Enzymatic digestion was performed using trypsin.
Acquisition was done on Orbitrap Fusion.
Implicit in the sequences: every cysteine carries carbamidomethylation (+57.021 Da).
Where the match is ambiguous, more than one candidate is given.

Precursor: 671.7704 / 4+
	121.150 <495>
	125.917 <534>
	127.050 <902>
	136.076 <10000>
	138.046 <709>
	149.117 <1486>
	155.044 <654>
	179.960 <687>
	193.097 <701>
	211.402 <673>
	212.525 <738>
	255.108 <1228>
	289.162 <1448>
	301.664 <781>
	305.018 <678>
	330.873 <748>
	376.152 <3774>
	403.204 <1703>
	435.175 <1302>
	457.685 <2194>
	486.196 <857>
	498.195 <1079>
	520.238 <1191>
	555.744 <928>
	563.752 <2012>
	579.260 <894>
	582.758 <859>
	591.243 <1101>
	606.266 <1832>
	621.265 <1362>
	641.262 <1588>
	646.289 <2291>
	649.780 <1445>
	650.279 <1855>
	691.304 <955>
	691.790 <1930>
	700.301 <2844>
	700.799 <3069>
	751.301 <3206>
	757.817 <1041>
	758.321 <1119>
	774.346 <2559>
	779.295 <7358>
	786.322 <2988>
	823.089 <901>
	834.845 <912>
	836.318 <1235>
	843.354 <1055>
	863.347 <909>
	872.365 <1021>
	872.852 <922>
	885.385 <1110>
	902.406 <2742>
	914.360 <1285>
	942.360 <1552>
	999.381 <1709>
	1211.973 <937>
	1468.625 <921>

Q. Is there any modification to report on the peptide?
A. None to report.

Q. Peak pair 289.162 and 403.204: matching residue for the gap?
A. Gap: 114.042 | Match: asparagine (N) | Residue mass: 114.043

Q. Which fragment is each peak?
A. Y immonium 136.076 | b7 779.295 | a7 751.301 | y13(2+)+i 700.799 | y15(2+) 786.322 | y13(2+) 700.301 | y8 902.406 | y7 774.346 | y6 646.289 | y10(2+) 563.752 | y13-NH3(2+) 691.790 | y12(2+)+i 650.279 | b9 999.381 | y4 403.204 | y12-NH3(2+) 641.262 | b8 942.360 | y3 289.162 | y12(2+) 649.780 | y11(2+) 621.265 | a8 914.360 | y9(2+) 520.238 | y14(2+)+i 758.321 | y8-NH3 885.385 | internal YYGN 498.195 | y16(2+) 843.354 | y14(2+) 757.817 | y13-H2O(2+) 691.304 | y17-NH3(2+) 863.347 | internal QNEN 486.196 | b2-H2O 155.044

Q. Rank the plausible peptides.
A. {"GDDRDGYYGNGDTGDSHQQNENGGR": 0.99}